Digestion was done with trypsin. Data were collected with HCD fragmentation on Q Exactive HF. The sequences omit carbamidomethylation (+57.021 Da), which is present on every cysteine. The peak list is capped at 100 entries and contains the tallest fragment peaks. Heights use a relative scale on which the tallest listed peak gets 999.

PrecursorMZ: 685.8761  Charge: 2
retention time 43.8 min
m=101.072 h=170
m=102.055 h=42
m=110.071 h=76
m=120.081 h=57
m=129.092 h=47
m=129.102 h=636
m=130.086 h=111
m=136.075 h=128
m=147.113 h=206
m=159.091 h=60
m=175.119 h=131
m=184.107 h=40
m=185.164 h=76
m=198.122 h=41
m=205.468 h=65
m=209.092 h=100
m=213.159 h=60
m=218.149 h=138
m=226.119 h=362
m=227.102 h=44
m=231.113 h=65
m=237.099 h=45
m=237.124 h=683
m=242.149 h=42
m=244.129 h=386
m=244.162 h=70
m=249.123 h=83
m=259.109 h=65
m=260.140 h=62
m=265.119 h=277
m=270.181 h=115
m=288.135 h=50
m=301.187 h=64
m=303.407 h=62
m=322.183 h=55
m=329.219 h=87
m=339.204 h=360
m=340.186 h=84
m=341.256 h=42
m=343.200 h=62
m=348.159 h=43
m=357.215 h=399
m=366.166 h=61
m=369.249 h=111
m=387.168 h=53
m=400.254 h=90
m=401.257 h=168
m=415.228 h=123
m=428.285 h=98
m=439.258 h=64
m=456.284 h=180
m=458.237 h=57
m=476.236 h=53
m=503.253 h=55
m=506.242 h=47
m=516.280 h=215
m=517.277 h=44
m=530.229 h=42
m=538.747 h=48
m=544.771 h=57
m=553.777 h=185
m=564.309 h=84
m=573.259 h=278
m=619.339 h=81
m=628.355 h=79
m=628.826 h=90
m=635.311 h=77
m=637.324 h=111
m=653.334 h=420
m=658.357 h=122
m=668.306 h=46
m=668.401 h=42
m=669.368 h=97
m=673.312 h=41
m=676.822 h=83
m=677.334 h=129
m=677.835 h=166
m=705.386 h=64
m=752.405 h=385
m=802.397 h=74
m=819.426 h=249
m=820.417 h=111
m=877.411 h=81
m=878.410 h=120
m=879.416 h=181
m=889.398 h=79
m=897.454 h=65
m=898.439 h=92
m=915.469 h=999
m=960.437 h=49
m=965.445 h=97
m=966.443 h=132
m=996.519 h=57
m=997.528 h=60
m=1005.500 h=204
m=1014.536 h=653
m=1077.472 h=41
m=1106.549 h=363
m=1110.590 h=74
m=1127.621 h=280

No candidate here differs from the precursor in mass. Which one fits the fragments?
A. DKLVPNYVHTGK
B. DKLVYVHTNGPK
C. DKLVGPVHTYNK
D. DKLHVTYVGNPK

Candidate B, DKLVYVHTNGPK. b and y ions that find a matching peak: 10 for A, 17 for B, 11 for C and 9 for D.

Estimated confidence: 99%
Annotation: 147.113 [y1], 244.162 [y2], 301.187 [y3], 415.228 [y4], 516.280 [y5], 653.334 [y6], 752.405 [y7], 915.469 [y8], 458.237 [y8 2+], 1014.536 [y9], 1127.621 [y10], 564.309 [y10 2+], 628.355 [y11 2+], 244.129 [b2], 357.215 [b3], 456.284 [b4], 619.339 [b5], 129.102 [y1-H2O], 130.086 [y1-NH3], 897.454 [y8-H2O], 898.439 [y8-NH3], 996.519 [y9-H2O], 1110.590 [y10-NH3], 226.119 [b2-H2O], 227.102 [b2-NH3], 339.204 [b3-H2O], 340.186 [b3-NH3], 439.258 [b4-NH3], 329.219 [a3], 428.285 [a4], 185.164 [internal LV-CO], 213.159 [internal LV], 341.256 [internal KLV], 110.071 [immonium H], 136.075 [immonium Y], 997.528 [y9-H2O isotope]